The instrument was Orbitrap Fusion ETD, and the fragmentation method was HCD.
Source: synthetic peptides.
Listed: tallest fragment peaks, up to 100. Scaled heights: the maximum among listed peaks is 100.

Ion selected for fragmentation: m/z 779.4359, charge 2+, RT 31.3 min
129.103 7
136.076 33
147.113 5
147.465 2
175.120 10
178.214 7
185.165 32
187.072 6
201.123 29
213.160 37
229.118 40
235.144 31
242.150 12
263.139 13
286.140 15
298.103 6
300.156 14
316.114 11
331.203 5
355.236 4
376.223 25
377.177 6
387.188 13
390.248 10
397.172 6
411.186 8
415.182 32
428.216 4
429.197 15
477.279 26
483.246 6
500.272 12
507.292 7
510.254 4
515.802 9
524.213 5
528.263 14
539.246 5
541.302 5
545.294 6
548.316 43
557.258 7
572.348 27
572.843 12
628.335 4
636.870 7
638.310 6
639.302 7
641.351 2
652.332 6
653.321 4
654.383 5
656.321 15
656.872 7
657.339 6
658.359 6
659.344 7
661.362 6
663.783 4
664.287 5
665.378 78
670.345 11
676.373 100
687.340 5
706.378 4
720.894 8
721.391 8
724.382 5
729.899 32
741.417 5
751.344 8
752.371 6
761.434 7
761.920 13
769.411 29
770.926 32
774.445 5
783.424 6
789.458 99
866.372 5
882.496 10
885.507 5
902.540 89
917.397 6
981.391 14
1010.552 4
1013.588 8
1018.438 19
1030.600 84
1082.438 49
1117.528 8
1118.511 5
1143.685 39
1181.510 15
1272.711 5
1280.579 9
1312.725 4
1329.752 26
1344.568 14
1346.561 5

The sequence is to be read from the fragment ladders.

Precursor m/z 779.4359, charge 2+, neutral mass 1556.857 Da.

We read the y series from the C-terminus, starting from water plus a proton (19.018):
y1 147.113: +128.095 = K
y3 390.248: +243.135 = a gap that may be D + K, or R + S (this step gives no order)
y4 477.279: +87.031 = S
y5 548.316: +71.037 = A
y6 676.373: +128.057 = Q
y7 789.458: +113.085 = L/I
y8 902.540: +113.082 = L/I
y9 1030.600: +128.060 = Q
y10 1143.685: +113.085 = L/I
y11 1272.711: +129.026 = E
y12 1329.752: +57.041 = G
What is left from the last y ion to MH+: 228.11 = a gap that may be D + L/I, or E + V, or M + P (this step gives no order)

With a proton (1.007) as the starting point, the b ladder from the N-terminus reads:
b2 229.118: +228.111 = a gap that may be D + L/I, or E + V, or M + P (this step gives no order)
b3 286.140: +57.022 = G
b4 415.182: +129.042 = E
b5 528.263: +113.081 = L/I
b6 656.321: +128.058 = Q
b7 769.411: +113.090 = L/I
b8 882.496: +113.085 = L/I
b9 1010.552: +128.056 = Q

Combined: [228.111 Da]GELQLLQAS[243.135 Da]K. These steps give only the mass of each gap. L is written for L/I.

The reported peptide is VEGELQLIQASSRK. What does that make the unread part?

VE accounts for the 228.111 gap (calc. 228.111).
SR accounts for the 243.135 gap (calc. 243.133).
Whole peptide: calculated 1556.852 Da, measured 1556.857.

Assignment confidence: secure
Fragment annotation:
* 129.103 = y1-H2O
* 147.113 = y1
* 187.072 = internal-EG
* 201.123 = a2
* 229.118 = b2
* 242.150 = internal-LQ
* 286.140 = b3
* 298.103 = internal-EGE-H2O
* 300.156 = internal-GEL
* 316.114 = internal-EGE
* 355.236 = internal-LQL
* 387.188 = a4
* 390.248 = y3
* 397.172 = b4-H2O
* 415.182 = b4
* 428.216 = internal-GELQ
* 429.197 = internal-EGEL
* 477.279 = y4
* 500.272 = a5
* 507.292 = y9-NH3²⁺
* 510.254 = b5-H2O
* 515.802 = y9²⁺
* 528.263 = b5
* 548.316 = y5
* 572.348 = y10²⁺
* 572.843 = y10²⁺ isotope
* 628.335 = a6
* 636.870 = y11²⁺
* 638.310 = b6-H2O
* 639.302 = b6-NH3
* 656.321 = b6
* 656.872 = y12-NH3²⁺
* 658.359 = y6-H2O
* 659.344 = y6-NH3
* 665.378 = y12²⁺
* 676.373 = y6
* 706.378 = b13²⁺
* 720.894 = y13-H2O²⁺
* 721.391 = y13-NH3²⁺
* 729.899 = y13²⁺
* 741.417 = a7
* 769.411 = b7
* 770.926 = p-NH3²⁺
* 789.458 = y7
* 882.496 = b8
* 885.507 = y8-NH3
* 902.540 = y8
* 1010.552 = b9
* 1030.600 = y9
* 1143.685 = y10
* 1272.711 = y11
* 1312.725 = y12-NH3
* 1329.752 = y12